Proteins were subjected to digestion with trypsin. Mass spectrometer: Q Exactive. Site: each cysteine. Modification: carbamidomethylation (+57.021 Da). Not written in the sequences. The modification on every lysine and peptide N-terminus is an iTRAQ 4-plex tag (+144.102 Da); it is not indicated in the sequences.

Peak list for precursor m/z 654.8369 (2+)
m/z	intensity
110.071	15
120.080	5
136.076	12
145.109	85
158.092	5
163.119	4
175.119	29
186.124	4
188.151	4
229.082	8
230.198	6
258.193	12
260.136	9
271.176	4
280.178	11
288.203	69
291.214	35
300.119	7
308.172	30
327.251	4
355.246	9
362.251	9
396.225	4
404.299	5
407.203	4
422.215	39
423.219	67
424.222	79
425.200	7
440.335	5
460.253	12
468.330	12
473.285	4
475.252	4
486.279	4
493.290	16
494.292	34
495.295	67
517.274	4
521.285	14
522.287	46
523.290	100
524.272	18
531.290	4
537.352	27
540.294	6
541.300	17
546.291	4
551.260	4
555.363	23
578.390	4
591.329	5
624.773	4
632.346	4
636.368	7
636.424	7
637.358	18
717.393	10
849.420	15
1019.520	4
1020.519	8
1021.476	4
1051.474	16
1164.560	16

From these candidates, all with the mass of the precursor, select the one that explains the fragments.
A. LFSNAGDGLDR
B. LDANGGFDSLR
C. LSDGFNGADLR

The answer is C, LSDGFNGADLR. Series b and y, matched ions: 6 for A, 5 for B and 9 for C.

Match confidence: high
Ions assigned: y1 175.119 | y2 288.203 | y5 531.290 | y8 849.420 | y10 1051.474 | b1 258.193 | b3 460.253 | b4 517.274 | b9 1021.476 | y1-NH3 158.092 | y2-NH3 271.176 | a1 230.198 | immonium F 120.080 | cleaved tag 145.109